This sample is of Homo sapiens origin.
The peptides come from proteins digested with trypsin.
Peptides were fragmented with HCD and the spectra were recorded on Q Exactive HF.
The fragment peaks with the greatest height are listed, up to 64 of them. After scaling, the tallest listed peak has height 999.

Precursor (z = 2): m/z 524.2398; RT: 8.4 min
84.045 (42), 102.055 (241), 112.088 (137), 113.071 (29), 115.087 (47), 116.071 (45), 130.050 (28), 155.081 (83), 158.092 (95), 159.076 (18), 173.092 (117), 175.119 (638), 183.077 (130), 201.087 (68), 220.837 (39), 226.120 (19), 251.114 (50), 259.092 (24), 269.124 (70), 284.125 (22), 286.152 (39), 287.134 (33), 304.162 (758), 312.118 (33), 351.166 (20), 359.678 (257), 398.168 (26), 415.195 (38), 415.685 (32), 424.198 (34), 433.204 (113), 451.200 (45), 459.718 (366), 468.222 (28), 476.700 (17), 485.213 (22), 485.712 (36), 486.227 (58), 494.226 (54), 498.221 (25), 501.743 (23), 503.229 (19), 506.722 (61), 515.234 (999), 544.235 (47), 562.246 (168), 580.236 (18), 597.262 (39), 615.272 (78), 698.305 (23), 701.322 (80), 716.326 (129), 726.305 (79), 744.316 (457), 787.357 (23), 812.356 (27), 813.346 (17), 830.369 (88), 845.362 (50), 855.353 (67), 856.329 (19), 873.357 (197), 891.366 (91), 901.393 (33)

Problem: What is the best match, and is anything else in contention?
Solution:
1. EAEREEER (confidence 0.99)

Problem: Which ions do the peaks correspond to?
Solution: {"y1": 175.119, "y2": 304.162, "y3": 433.204, "y4": 562.246, "y5(2+)": 359.678, "y6(2+)": 424.198, "y7(2+)": 459.718, "b2": 201.087, "b4": 486.227, "b5": 615.272, "b6": 744.316, "b7": 873.357, "y1-17": 158.092, "y2-18": 286.152, "y2-17": 287.134, "y3-18": 415.195, "y4-18": 544.235, "y5-17": 701.322, "y5-17(2+)": 351.166, "y6-17": 830.369, "y6-17(2+)": 415.685, "y7-17": 901.393, "y7-17(2+)": 451.200, "b2-18": 183.077, "b3-18": 312.118, "b4-18": 468.222, "b5-18": 597.262, "b6-18": 726.305, "b7-18": 855.353, "b7-17": 856.329, "a1": 102.055, "a2": 173.092, "a7": 845.362, "precursor-18(2+)": 515.234, "EE internal": 259.092, "imm E-18": 84.045, "imm R-17": 112.088}

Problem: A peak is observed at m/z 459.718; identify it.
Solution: At m/z 459.718: y7(2+), corresponding to the last 7 residues (AEREEER), charge 2+.

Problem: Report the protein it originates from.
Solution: RNA-binding protein 25 (RBM25, P49756), residues 478 to 485.

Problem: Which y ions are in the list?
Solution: y1, y2, y3, y4, y5, y6 and y7.

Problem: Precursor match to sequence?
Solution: Calculated m/z 524.2387 implies an error of +2.1 ppm.